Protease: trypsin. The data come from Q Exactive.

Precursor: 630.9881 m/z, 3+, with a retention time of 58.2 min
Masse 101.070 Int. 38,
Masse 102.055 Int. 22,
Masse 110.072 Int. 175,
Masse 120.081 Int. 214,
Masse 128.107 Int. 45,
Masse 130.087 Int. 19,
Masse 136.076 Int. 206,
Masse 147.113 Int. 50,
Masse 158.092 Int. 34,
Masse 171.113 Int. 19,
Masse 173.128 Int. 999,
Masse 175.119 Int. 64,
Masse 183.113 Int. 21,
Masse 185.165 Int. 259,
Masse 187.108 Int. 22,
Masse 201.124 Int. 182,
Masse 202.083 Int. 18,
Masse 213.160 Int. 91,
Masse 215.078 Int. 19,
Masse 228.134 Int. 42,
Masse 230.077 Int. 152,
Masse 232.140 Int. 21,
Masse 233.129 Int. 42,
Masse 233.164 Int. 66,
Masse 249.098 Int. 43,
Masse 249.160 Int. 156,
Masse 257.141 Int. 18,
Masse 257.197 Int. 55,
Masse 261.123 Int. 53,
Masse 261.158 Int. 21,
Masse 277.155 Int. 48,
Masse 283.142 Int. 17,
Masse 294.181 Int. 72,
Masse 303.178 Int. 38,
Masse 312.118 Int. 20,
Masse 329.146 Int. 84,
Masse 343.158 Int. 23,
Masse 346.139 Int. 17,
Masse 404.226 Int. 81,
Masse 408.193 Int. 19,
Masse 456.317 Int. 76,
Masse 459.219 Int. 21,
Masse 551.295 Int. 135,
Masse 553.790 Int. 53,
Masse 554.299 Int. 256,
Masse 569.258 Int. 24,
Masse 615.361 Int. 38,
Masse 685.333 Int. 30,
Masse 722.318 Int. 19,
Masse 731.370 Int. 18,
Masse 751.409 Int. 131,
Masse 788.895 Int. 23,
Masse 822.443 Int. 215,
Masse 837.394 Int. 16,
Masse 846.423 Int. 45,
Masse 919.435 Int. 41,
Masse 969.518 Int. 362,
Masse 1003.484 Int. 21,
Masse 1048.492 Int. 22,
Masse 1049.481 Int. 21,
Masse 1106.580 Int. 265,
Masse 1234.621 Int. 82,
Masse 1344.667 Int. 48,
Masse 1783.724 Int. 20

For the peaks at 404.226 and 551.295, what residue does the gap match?
Subtraction gives 147.069, which matches the residue mass of phenylalanine (F) (147.068).

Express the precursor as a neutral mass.
Neutral mass: 1889.942 Da; formula: (m/z − 1.00728) × 3.

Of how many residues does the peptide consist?
Residue count: 17.

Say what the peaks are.
175.119 is y1 +R | 232.140 is y2 +G | 303.178 is y3 +A | 404.226 is y4 +T | 551.295 is y5 +F | 751.409 is y7 +SL | 822.443 is y8 +A | 969.518 is y9 +F | 1106.580 is y10 +H | 553.790 is y10 2+ | 1234.621 is y11 +Q | 788.895 is y14 2+ +DVQ | 201.124 is b2 +SL | 158.092 is y1-NH3 | 1344.667 is y12-H2O | 837.394 is y15-NH3 2+ | 183.113 is b2-H2O | 173.128 is a2 | 202.083 is int(ND-CO) | 228.134 is int(LN) | 230.077 is int(ND) | 233.164 is int(LF-CO) | 261.158 is int(LF) | 329.146 is int(NDV) | 101.070 is Imm-Q | 110.072 is Imm-H | 120.081 is Imm-F

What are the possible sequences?
SLNDVQQHFASLFTAGR
Confidence in the match: near certain
Next best: nothing close

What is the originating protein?
PASTA domain containing protein (TPE_2737, S6A9A0, Treponema pedis), residues 123 to 139.

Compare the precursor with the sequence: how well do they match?
theoretical_mz=630.9867; error=+2.1 ppm.

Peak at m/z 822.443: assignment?
Peak at m/z 822.443, assigned y8: the last 8 residues (ASLFTAGR), charge 1+.

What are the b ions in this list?
b2.